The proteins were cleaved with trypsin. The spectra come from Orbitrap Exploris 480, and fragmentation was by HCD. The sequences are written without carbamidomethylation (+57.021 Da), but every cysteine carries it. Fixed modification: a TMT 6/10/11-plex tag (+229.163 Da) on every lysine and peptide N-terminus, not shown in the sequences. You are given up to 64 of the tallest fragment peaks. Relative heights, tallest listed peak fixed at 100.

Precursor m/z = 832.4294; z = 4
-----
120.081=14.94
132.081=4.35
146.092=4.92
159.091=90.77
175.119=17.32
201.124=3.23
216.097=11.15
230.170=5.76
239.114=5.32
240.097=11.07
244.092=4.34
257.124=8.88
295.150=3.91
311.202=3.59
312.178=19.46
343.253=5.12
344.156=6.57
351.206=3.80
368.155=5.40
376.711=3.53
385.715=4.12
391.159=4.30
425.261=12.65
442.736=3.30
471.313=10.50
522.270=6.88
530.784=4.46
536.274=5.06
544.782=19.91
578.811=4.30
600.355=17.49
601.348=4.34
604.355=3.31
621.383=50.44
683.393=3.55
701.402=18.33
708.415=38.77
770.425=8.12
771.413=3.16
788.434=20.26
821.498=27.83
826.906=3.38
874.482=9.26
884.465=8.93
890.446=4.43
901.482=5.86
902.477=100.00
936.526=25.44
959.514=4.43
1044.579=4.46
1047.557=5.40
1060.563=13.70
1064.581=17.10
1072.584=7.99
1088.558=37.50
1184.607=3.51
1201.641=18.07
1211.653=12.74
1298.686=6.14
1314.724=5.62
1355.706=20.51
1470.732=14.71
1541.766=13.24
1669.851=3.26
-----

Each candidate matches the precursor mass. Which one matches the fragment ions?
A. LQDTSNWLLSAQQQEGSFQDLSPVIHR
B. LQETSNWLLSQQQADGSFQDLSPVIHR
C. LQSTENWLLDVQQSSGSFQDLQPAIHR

Choice B (LQETSNWLLSQQQADGSFQDLSPVIHR).

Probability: 0.99
Peak assignments: 120.08 imm. F, 159.09 imm. W, 175.12 y1, 201.12 int LS, 216.10 int SQ, 230.17 intact tag, 244.09 int QD, 257.12 int QQ, 295.15 y2-NH3, 312.18 y2, 343.25 b1, 344.16 int SQQ, 391.16 int FQD, 425.26 y3, 471.31 b2, 600.36 b3, 604.36 y5-NH3, 621.38 y5, 683.39 b4-H2O, 701.40 b4, 708.42 y6, 770.43 b5-H2O, 771.41 b5-NH3, 788.43 b5, 821.50 y7, 826.91 y15-NH3^2, 874.48 a6, 884.47 b6-H2O, 890.45 y16-H2O^2, 902.48 b6, 936.53 y8, 1047.56 y9-NH3, 1060.56 a7, 1064.58 y9, 1088.56 b7, 1184.61 b8-NH3, 1201.64 b8, 1211.65 y10, 1298.69 y11, 1314.72 b9, 1355.71 y12, 1470.73 y13, 1541.77 y14